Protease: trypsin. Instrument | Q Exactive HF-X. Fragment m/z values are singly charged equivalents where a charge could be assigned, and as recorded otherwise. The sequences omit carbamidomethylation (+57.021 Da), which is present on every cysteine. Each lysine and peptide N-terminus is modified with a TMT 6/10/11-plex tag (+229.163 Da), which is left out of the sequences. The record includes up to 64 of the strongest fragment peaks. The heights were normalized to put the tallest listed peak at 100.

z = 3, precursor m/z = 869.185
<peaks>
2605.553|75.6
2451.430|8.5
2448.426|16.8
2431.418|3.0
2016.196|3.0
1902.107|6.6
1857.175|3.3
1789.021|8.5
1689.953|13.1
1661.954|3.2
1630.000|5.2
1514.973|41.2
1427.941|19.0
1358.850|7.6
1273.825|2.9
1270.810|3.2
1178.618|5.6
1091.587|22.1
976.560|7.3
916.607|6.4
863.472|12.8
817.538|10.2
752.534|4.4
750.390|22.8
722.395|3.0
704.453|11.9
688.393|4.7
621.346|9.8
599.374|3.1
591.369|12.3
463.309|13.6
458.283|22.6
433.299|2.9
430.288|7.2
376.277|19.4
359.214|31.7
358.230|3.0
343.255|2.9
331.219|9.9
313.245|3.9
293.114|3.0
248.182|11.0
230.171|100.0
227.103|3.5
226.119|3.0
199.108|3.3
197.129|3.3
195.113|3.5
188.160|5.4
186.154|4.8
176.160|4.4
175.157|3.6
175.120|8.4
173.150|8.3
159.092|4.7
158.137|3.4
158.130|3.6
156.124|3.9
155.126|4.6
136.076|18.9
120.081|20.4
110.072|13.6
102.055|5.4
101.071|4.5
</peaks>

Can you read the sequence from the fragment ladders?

The precursor's neutral mass is 2604.533 Da, given m/z 869.185 and charge 3+.

y series, read from the C-terminus, beginning at water plus a proton (19.018):
y1 376.277: +357.259 = K(+229.16)
y2 463.309: +87.032 = S
y3 591.369: +128.060 = Q
y4 704.453: +113.084 = L/I
y5 817.538: +113.085 = L/I
y6 916.607: +99.069 = V
y? 1427.941: +511.334 = a gap, not read here
y? 1514.973: +87.032 = S
y? 1630.000: +115.027 = D
From the end of the y ladder to the whole peptide (MH+): 975.54 = a gap, not read here

b fragments, read from the N-terminus, starting with one proton (1.007):
b1 359.214: +358.207 = E with the terminal +229.16
b2 458.283: +99.069 = V
b3 621.346: +163.063 = Y
b4 750.390: +129.044 = E
b5 863.472: +113.082 = L/I
b6 976.560: +113.088 = L/I
b7 1091.587: +115.027 = D
b8 1178.618: +87.031 = S
b? 1689.953: +511.335 = a gap, not read here
b? 1789.021: +99.068 = V
b? 1902.107: +113.086 = L/I

Combined: EVYELLDS<gap 511.335>VLLQSK. These steps give only the mass of each gap. L = Leu or Ile.

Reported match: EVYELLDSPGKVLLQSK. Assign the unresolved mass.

The gap of 511.335 is PGK[TMT6plex], calculated 511.332.
Its calculated mass is 2604.535 Da, and the precursor gives 2604.533.

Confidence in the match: 0.99
Ion assignments:
101.071: imm Q
102.055: imm E
136.076: imm Y
230.171: tag ion
293.114: internal-YE
331.219: a_1
359.214: b_1
376.277: y_1
430.288: a_2
458.283: b_2
463.309: y_2
591.369: y_3
599.374: internal-SPGK
621.346: b_3
704.453: y_4
722.395: a_4
750.390: b_4
817.538: y_5
863.472: b_5
916.607: y_6
976.560: b_6
1091.587: b_7
1178.618: b_8
1427.941: y_9
1514.973: y_10
1630.000: y_11
1661.954: a_11
1689.953: b_11
1789.021: b_12
1902.107: b_13
2605.553: parent